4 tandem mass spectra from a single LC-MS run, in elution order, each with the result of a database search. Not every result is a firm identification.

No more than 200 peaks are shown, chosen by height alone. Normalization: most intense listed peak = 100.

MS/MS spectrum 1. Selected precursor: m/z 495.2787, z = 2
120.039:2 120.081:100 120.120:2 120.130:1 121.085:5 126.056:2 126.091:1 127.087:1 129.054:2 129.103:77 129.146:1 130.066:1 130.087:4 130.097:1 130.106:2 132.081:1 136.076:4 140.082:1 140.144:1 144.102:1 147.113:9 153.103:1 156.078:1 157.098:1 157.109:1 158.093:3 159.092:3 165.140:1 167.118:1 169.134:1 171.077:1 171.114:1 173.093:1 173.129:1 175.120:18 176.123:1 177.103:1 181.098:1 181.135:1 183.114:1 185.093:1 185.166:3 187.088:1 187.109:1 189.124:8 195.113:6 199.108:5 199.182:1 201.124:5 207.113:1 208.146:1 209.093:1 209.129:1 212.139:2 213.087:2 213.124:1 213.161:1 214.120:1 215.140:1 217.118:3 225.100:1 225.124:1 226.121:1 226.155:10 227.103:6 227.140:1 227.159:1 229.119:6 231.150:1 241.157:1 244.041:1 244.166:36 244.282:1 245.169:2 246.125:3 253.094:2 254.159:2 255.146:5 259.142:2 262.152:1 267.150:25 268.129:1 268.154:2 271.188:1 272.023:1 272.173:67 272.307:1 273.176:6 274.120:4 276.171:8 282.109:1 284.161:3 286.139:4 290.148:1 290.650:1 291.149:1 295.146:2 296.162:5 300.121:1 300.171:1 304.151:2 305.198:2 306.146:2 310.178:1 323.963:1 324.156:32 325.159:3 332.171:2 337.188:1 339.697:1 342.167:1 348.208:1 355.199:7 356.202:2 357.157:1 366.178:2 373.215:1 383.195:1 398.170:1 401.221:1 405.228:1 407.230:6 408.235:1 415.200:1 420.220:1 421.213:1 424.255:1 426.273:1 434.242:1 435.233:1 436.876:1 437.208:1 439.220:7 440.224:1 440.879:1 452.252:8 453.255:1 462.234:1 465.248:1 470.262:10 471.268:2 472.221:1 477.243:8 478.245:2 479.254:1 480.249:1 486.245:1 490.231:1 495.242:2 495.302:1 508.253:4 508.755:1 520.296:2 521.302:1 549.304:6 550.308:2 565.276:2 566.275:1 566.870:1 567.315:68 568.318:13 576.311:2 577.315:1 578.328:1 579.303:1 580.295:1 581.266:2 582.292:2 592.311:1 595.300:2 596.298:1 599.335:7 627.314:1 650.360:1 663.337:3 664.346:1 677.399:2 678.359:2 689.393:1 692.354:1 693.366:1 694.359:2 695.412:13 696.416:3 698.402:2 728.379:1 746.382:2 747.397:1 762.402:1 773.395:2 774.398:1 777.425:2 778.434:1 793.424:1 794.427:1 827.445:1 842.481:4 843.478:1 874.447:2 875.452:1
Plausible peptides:
  FFKPPEPK, probability 99%
Theoretical neutral mass: 988.5382 Da | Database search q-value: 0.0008 | Organism: Homo sapiens | Measured neutral mass: 988.543 Da
Fragment ions:
- 120.081: imm. F
- 121.085: imm. F+i
- 129.103: y1-18
- 130.087: y1-17
- 147.113: y1
- 167.118: internal PP-28
- 195.113: internal PP
- 199.108: internal PE-28
- 209.093: internal PE-18
- 226.155: y2-18
- 227.103: internal PE
- 227.140: y2-17
- 227.159: y2-18+i
- 244.166: y2
- 245.169: y2+i
- 267.150: a2
- 268.154: a2+i
- 276.171: internal FK
- 284.161: y5(2+)
- 295.146: b2
- 300.171: b5-18(2+)
- 306.146: internal PPE-18
- 324.156: internal PPE
- 325.159: internal PPE+i
- 339.697: y6-17(2+)
- 348.208: y6(2+)
- 355.199: y3-18
- 356.202: y3-18+i
- 405.228: b3-18
- 452.252: y4-18
- 453.255: y4-18+i
- 470.262: y4
- 471.268: y4+i
- 520.296: b4
- 521.302: b4+i
- 549.304: y5-18
- 550.308: y5-18+i
- 567.315: y5
- 568.318: y5+i
- 599.335: b5-18
- 677.399: y6-18
- 695.412: y6
- 696.416: y6+i
- 728.379: b6-18
- 746.382: b6
- 842.481: y7
- 843.478: y7+i

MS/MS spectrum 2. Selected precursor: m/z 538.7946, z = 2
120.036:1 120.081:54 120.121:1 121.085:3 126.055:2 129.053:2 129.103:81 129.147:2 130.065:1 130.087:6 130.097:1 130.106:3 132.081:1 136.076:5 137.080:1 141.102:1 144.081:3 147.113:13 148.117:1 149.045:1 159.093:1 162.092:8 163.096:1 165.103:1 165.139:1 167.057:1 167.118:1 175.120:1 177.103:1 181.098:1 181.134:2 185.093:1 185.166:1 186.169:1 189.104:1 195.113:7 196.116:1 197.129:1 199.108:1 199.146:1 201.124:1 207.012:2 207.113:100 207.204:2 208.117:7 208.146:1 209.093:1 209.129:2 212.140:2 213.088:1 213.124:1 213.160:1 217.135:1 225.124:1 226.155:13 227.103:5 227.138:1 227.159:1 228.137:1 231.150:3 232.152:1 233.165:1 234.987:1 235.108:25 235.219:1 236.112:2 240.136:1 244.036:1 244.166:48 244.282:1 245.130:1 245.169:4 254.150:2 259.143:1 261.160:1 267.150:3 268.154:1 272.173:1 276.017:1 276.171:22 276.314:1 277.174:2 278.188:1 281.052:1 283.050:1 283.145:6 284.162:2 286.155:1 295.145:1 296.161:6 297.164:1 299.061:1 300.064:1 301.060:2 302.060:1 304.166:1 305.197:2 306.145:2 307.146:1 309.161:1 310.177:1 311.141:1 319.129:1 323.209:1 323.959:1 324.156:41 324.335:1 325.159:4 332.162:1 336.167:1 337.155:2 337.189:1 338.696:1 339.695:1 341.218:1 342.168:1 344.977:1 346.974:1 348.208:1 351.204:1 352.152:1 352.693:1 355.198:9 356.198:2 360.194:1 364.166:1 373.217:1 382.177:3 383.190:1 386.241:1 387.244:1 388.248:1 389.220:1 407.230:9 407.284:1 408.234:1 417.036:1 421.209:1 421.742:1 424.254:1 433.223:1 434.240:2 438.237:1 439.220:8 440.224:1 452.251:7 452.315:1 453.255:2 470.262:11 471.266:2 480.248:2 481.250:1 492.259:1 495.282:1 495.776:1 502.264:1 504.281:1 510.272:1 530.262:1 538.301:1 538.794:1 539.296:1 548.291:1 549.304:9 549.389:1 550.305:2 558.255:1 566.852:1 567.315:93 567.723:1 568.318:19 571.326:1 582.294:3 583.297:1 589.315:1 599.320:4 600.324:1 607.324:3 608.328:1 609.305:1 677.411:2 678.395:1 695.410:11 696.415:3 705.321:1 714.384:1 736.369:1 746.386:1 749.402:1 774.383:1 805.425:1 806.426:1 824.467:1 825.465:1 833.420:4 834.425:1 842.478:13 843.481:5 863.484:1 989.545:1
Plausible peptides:
  SFFKPPEPK, probability 99%
Theoretical neutral mass: 1075.5702 Da | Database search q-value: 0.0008 | Organism: Homo sapiens | Measured neutral mass: 1075.575 Da
Fragment ions:
- 120.081: imm. F
- 121.085: imm. F+i
- 129.103: y1-18
- 130.087: y1-17
- 147.113: y1
- 148.117: y1+i
- 167.118: internal PP-28
- 195.113: internal PP
- 196.116: internal PP+i
- 199.108: internal PE-28
- 207.113: a2
- 208.117: a2+i
- 209.093: internal PE-18
- 226.155: y2-18
- 227.103: internal PE
- 227.138: y2-17
- 227.159: y2-18+i
- 235.108: b2
- 236.112: b2+i
- 244.166: y2
- 245.169: y2+i
- 267.150: internal FF-28
- 268.154: internal FF-28+i
- 276.171: internal FK
- 277.174: internal FK+i
- 284.162: y5(2+)
- 295.145: internal FF
- 304.166: b5(2+)
- 306.145: internal PPE-18
- 307.146: internal PPE-18+i
- 323.209: internal KPP
- 324.156: internal PPE
- 325.159: internal PPE+i
- 339.695: y6-17(2+)
- 348.208: y6(2+)
- 352.693: b6(2+)
- 355.198: y3-18
- 364.166: b3-18
- 382.177: b3
- 421.209: internal PPEP
- 421.742: y7(2+)
- 452.251: y4-18
- 453.255: y4-18+i
- 470.262: y4
- 471.266: y4+i
- 492.259: b4-18
- 495.282: y8(2+)
- 510.272: b4
- 538.794: precursor(2+)
- 539.296: precursor(2+)+i
- 549.304: y5-18
- 550.305: y5-18+i
- 567.315: y5
- 568.318: y5+i
- 589.315: b5-18
- 607.324: b5
- 608.328: b5+i
- 695.410: y6
- 696.415: y6+i
- 805.425: a7
- 806.426: a7+i
- 824.467: y7-18
- 825.465: y7-18+i
- 833.420: b7
- 834.425: b7+i
- 842.478: y7
- 843.481: y7+i
- 989.545: y8

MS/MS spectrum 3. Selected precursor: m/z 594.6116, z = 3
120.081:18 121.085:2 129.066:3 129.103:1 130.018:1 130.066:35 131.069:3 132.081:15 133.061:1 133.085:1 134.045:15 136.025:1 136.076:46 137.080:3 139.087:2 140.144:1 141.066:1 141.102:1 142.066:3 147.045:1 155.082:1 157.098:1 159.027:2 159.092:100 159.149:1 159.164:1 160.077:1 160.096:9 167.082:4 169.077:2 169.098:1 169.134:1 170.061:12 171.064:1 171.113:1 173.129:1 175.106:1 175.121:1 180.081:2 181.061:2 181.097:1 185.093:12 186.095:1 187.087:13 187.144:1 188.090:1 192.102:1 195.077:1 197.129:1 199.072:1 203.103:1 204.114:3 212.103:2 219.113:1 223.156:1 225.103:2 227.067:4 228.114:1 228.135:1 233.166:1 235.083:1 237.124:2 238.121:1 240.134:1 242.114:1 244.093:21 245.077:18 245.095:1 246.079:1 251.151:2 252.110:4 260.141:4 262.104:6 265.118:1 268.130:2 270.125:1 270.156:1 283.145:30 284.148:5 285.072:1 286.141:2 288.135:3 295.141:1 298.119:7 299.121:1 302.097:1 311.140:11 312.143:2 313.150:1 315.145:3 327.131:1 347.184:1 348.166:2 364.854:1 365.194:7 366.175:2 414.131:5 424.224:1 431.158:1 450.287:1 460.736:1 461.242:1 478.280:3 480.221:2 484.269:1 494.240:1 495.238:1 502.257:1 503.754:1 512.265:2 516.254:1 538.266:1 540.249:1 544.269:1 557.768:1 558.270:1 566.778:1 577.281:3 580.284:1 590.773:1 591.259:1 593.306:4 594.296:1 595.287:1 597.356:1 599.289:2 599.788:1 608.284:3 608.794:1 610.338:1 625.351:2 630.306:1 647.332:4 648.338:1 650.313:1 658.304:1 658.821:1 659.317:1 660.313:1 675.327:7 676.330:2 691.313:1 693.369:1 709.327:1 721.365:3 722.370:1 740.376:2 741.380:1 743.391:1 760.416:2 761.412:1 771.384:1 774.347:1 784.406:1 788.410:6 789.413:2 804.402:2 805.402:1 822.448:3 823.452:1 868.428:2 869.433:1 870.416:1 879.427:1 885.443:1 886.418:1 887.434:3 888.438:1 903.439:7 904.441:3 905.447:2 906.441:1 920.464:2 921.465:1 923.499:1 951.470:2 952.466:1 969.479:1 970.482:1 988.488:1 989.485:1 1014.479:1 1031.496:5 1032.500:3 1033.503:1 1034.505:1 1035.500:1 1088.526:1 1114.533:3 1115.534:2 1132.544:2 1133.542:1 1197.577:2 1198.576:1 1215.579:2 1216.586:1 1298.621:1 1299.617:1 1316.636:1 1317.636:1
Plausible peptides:
  YFLNHIDQTTTWQD, probability 99%
Theoretical neutral mass: 1780.8057 Da | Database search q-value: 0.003 | Organism: Homo sapiens | Measured neutral mass: 1780.813 Da
Fragment ions:
- 120.081: imm. F
- 121.085: imm. F+i
- 134.045: y1
- 136.076: imm. Y
- 137.080: imm. Y+i
- 159.092: imm. W
- 185.093: internal TT-18
- 186.095: internal TT-18+i
- 203.103: internal TT
- 223.156: internal HI-28
- 228.135: internal LN
- 244.093: y2-18
- 245.077: y2-17
- 245.095: y2-18+i
- 246.079: y2-17+i
- 251.151: internal HI
- 252.110: internal NH
- 260.141: internal TW-28
- 262.104: y2
- 270.125: internal TW-18
- 283.145: a2
- 284.148: a2+i
- 288.135: internal TW
- 311.140: b2
- 312.143: b2+i
- 315.145: internal WQ
- 365.194: internal LNH
- 366.175: internal HID
- 424.224: b3
- 431.158: y3-17
- 478.280: internal LNHI
- 480.221: internal NHID
- 494.240: internal HIDQ
- 512.265: internal FLNH
- 516.254: b8(2+)
- 538.266: b4
- 557.768: b9-18(2+)
- 558.270: b9-18(2+)+i
- 566.778: b9(2+)
- 647.332: a5
- 648.338: a5+i
- 658.304: b5-17
- 658.821: b11-18(2+)
- 659.317: b11-18(2+)+i
- 675.327: b5
- 676.330: b5+i
- 760.416: a6
- 771.384: b6-17
- 788.410: b6
- 789.413: b6+i
- 886.418: b7-17
- 903.439: b7
- 904.441: b7+i
- 905.447: b7+2i
- 1014.479: b8-17
- 1031.496: b8
- 1032.500: b8+i
- 1033.503: b8+2i
- 1114.533: b9-18
- 1115.534: b9-18+i
- 1132.544: b9
- 1133.542: b9+i
- 1215.579: b10-18
- 1216.586: b10-18+i
- 1316.636: b11-18
- 1317.636: b11-18+i

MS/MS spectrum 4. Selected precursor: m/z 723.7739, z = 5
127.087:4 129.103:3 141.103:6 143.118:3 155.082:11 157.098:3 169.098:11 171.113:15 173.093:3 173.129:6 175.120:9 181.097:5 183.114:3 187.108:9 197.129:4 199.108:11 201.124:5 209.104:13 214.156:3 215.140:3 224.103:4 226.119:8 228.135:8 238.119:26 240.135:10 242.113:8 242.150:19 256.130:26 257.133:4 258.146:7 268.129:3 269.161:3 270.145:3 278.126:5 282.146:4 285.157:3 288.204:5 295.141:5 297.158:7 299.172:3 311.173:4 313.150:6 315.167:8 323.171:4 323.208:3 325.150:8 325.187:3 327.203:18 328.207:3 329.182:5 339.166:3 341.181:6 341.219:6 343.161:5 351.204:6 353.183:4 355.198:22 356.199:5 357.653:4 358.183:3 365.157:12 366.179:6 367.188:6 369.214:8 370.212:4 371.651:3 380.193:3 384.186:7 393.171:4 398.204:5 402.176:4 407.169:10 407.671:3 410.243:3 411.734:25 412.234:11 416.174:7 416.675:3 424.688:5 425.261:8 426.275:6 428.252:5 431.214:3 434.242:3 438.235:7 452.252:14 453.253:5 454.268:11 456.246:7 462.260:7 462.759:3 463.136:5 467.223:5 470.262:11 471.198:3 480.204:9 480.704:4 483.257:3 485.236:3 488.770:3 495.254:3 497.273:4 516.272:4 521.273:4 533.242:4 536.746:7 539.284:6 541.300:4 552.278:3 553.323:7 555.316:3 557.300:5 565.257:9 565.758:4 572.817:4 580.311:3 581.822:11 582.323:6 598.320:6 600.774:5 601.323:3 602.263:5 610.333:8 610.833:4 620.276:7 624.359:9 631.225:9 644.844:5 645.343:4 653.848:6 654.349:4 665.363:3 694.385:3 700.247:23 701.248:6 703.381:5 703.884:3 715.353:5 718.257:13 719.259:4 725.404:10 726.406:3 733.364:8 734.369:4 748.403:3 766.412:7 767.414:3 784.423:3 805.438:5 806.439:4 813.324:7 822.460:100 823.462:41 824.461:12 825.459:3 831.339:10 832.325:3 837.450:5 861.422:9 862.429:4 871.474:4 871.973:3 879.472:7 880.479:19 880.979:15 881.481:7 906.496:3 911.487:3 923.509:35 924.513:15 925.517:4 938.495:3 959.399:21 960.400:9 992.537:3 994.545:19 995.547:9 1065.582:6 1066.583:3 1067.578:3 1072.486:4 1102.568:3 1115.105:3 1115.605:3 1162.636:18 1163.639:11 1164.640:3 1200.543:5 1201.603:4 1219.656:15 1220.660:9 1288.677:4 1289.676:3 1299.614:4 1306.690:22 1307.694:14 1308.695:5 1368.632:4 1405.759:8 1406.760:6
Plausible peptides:
  AHSS[Phospho]PASLQLGAVSPGTLTPTGVVSGPAATPTAQHLR, probability 65%
  AHS[Phospho]SPASLQLGAVSPGTLTPTGVVSGPAATPTAQHLR, probability 35%
Organism: Homo sapiens | Measured neutral mass: 3613.833 Da
Fragment ions, taking the likeliest candidate:
- 127.087: internal PG-28
- 129.103: internal GV-28
- 141.103: internal PA-28
- 143.118: internal LG-28
- 155.082: internal PG
- 157.098: internal GV
- 169.098: internal PA
- 171.113: internal LG
- 173.093: internal AT
- 173.129: internal SL-28
- 175.120: y1
- 181.097: internal TP-18
- 183.114: internal SL-18
- 187.108: internal VS
- 197.129: internal TL-18
- 199.108: internal TP
- 201.124: internal SL
- 209.104: b2
- 214.156: internal LQ-28
- 215.140: internal TL
- 224.103: internal SPG-18
- 226.119: internal GPA
- 228.135: internal GAV
- 238.119: internal PAS-18
- 240.135: internal PAA
- 242.113: internal SPG
- 242.150: internal LQ
- 256.130: internal PAS
- 257.133: internal PAS+i
- 258.146: internal AVS
- 270.145: internal ATP
- 278.126: b3-18
- 288.204: y2
- 297.158: internal GPAA
- 299.172: internal QLG
- 311.173: internal SLQ-18
- 313.150: internal SGPA
- 315.167: internal GAVS
- 329.182: internal SLQ
- 341.181: internal VSPG
- 341.219: internal LGAV
- 343.161: internal SPGT
- 355.198: internal AVSP
- 356.199: internal AVSP+i
- 365.157: b4-98
- 367.188: b8-98(2+)
- 369.214: internal PASL
- 370.212: internal QLGA
- 398.204: internal PTAQ
- 407.169: b8-18(2+)
- 407.671: b8-18(2+)+i
- 411.734: y7(2+)
- 412.234: y7(2+)+i
- 416.174: b8(2+)
- 416.675: b8(2+)+i
- 425.261: y3
- 431.214: b9-98(2+)
- 438.235: internal PAATP
- 454.268: internal PTGVV
- 462.260: y8(2+)
- 462.759: y8(2+)+i
- 463.136: b4
- 470.262: internal PGTLT
- 471.198: b9-18(2+)
- 480.204: b9(2+)
- 480.704: b9(2+)+i
- 488.770: y9-18(2+)
- 497.273: internal PASLQ
- 516.272: b11-98(2+)
- 533.242: b6-98
- 536.746: b10(2+)
- 539.284: internal PAATPT
- 541.300: internal PTGVVS
- 553.323: y4
- 565.257: b11(2+)
- 565.758: b11(2+)+i
- 572.817: y11-18(2+)
- 581.822: y11(2+)
- 582.323: y11(2+)+i
- 600.774: b12(2+)
- 601.323: b13-98(2+)
- 610.333: y12(2+)
- 610.833: y12(2+)+i
- 620.276: b7-98
- 624.359: y5
- 631.225: b6
- 644.844: b14-98(2+)
- 645.343: b14-98(2+)+i
- 653.848: y13(2+)
- 654.349: y13(2+)+i
- 700.247: b7-18
- 701.248: b7-18+i
- 703.381: y14(2+)
- 703.884: y14(2+)+i
- 718.257: b7
- 719.259: b7+i
- 725.404: y6
- 726.406: y6+i
- 733.364: b8-98
- 734.369: b8-98+i
- 805.438: y7-17
- 806.439: y7-17+i
- 813.324: b8-18
- 822.460: y7
- 823.462: y7+i
- 824.461: y7+2i
- 825.459: y7+3i
- 831.339: b8
- 861.422: b9-98
- 862.429: b9-98+i
- 871.474: y18-18(2+)
- 871.973: y18-18(2+)+i
- 879.472: b19-98(2+)
- 880.479: y18(2+)
- 880.979: y18(2+)+i
- 881.481: y18(2+)+2i
- 923.509: y8
- 924.513: y8+i
- 925.517: y8+2i
- 959.399: b9
- 960.400: b9+i
- 994.545: y9
- 995.547: y9+i
- 1065.582: y10
- 1066.583: y10+i
- 1067.578: y10+2i
- 1072.486: b10
- 1102.568: b12-98
- 1115.105: y23(2+)
- 1115.605: y23(2+)+i
- 1162.636: y11
- 1163.639: y11+i
- 1164.640: y11+2i
- 1200.543: b12
- 1219.656: y12
- 1220.660: y12+i
- 1288.677: b14-98
- 1289.676: b14-98+i
- 1299.614: b13
- 1306.690: y13
- 1307.694: y13+i
- 1308.695: y13+2i
- 1368.632: b14-18
- 1405.759: y14
- 1406.760: y14+i

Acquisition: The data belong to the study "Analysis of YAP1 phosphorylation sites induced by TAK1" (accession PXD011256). The specimen is from Homo sapiens. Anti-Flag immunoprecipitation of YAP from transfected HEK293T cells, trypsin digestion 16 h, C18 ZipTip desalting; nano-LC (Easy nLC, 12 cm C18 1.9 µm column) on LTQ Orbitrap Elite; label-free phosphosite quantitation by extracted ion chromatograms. Sample conditions: strain: HEK293T; material: cells; genotype: Flag-YAP with HA-TAK1 kinase-dead overexpression; extract: anti-Flag immunoprecipitate (YAP). The digestion used trypsin. Mass spectrometer LTQ Orbitrap Elite, fragmentation HCD.